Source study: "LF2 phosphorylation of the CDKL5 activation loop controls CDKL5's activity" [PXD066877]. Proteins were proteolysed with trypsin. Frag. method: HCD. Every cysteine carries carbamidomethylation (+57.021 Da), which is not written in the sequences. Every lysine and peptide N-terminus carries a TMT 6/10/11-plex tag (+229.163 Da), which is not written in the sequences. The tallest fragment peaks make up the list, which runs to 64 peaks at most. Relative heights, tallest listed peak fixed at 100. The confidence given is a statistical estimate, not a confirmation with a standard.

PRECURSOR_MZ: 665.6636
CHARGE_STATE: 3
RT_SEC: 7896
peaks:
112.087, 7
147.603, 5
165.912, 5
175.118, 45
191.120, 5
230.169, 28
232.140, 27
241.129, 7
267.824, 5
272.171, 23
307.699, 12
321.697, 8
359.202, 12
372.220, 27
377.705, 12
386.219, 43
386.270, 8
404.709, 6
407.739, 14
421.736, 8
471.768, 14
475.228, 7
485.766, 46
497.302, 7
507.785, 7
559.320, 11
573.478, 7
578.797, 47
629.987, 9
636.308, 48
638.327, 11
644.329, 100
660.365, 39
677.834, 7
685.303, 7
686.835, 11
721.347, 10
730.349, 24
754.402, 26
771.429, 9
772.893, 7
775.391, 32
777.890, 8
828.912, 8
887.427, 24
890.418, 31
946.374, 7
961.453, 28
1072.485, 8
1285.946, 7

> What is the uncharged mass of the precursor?
A neutral mass of 1993.969 Da follows from (m/z − 1.00728) × 3.

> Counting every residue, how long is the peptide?
The peptide is 15 residues long.

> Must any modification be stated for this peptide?
Yes (oxidation on M14).

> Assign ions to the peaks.
| m/z | ion |
|---|---|
| 175.118 | y(1) |
| 386.270 | b(1) |
| 321.697 | b(3)^2+ |
| 771.429 | b(4) |
| 386.219 | b(4)^2+ |
| 421.736 | b(5)^2+ |
| 485.766 | b(6)^2+ |
| 578.797 | b(8)^2+ |
| 636.308 | b(9)^2+ |
| 686.835 | b(10)^2+ |
| 730.349 | b(11)^2+ |
| 359.202 | y(3)-CH4SO |
| 559.320 | y(5)-CH4SO |
| 660.365 | y(6)-CH4SO |
| 775.391 | y(7)-CH4SO |
| 890.418 | y(8)-CH4SO |
| 961.453 | y(9)-CH4SO |
| 497.302 | b(2)-NH3 |
| 754.402 | b(4)-NH3 |
| 377.705 | b(4)-NH3^2+ |
| 677.834 | b(10)-H2O^2+ |
| 721.347 | b(11)-H2O^2+ |
| 777.890 | b(12)-H2O^2+ |
| 644.329 | precursor-CH4SO^3+ |
| 112.087 | imm. R-NH3 |
| 230.169 | whole tag |

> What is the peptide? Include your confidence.
RQQEAQADDTSLTM[Oxidation]R, 99%

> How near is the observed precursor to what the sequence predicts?
By calculation the m/z is 665.6636, which means an error of 0.0 ppm.

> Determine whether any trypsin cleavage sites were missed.
Count: 1. Location: after R1.